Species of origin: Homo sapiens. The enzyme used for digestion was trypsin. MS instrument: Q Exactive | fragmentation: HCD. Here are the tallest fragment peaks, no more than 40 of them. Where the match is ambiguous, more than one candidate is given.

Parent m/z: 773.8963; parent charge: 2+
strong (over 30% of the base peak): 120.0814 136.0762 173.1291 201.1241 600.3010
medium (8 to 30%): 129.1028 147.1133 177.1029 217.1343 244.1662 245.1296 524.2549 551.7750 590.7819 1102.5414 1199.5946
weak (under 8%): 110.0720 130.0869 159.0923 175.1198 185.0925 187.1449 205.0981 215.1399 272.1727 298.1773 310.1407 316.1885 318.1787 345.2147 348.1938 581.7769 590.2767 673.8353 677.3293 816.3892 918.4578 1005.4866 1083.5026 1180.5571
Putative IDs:
1. TVFPPSTEELQGNK: 99%
PTMs: none; Elemental formula: C68H107N17O24; Calculated monoisotopic mass: 1545.7675 Da; Precursor error: +6.8 ppm; Intensity explained: 67%; Observed mass: 1545.778 Da; Residues whose order the peaks leave open: T1-V2, T7-Q11, G12-N13
Peak labels: 147.1133: y1 +K | 318.1787: y3 +GN | 918.4578: y8 | 1005.4866: y9 +S | 1102.5414: y10 +P | 551.7750: y10++ | 1199.5946: y11 +P | 600.3010: y11++ | 673.8353: y12++ +F | 201.1241: b2 +TV | 348.1938: b3 +F | 129.1028: y1-H2O | 130.0869: y1-NH3 | 173.1291: a2 | 185.0925: PS internal | 217.1343: FP-CO internal | 245.1296: FP internal | 120.0814: imm F